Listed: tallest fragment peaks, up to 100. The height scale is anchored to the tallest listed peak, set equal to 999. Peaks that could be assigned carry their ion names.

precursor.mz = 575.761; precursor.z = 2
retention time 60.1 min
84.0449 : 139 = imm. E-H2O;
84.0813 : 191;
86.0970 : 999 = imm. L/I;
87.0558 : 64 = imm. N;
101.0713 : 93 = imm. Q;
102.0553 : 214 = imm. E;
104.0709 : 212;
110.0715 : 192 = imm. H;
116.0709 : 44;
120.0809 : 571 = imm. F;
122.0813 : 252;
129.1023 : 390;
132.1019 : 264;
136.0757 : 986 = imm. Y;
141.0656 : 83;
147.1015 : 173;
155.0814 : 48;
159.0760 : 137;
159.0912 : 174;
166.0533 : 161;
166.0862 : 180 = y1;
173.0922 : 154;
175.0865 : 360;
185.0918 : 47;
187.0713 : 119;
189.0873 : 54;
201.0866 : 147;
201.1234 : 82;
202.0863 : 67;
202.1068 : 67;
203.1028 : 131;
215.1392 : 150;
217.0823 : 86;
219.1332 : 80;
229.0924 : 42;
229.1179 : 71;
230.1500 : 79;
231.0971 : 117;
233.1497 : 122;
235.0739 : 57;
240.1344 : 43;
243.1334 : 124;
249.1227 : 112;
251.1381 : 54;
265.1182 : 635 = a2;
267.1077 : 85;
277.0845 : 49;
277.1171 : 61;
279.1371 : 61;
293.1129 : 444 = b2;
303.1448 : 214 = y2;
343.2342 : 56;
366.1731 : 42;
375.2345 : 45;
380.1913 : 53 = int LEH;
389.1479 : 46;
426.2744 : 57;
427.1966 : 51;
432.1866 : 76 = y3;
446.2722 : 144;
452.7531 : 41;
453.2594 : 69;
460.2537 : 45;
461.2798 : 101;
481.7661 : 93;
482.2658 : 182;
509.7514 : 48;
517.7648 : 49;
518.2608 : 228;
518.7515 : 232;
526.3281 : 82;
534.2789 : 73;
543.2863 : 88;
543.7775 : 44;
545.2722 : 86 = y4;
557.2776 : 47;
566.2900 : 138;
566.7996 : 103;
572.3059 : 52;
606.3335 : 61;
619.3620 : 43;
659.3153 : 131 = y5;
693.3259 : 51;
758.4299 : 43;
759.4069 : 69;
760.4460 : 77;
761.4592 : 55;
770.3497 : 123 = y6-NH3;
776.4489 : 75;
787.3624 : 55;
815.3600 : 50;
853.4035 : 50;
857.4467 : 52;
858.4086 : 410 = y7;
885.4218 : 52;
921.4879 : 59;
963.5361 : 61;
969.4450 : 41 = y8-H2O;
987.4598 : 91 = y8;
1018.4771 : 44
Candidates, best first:
- YEAQNLEHF (0.99)
Chemical formula: C52H71N13O17; Monoisotopic mass: 1149.5091 Da; Share of listed intensity explained: 42%; Bond coverage: 7 of 8; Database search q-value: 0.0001; Protein: Uncharacterized aarF domain-containing protein kinase 2 (ADCK2, Q7Z695); Location: 365-373; Protein's organism: Homo sapiens; Order not fixed by the main ion series: A3-Q4

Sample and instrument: Sample origin: Homo sapiens. Recorded for this sample: strain: HMy2.C1R transfected with HLA-B*40:02; material: B lymphoblastoid cells; extract: HLA class I-bound peptides (W6/32 immunoaffinity, acid elution). No protease digestion was performed before the peptides were measured. The measurements used Q Exactive as the mass spectrometer and HCD for fragmentation.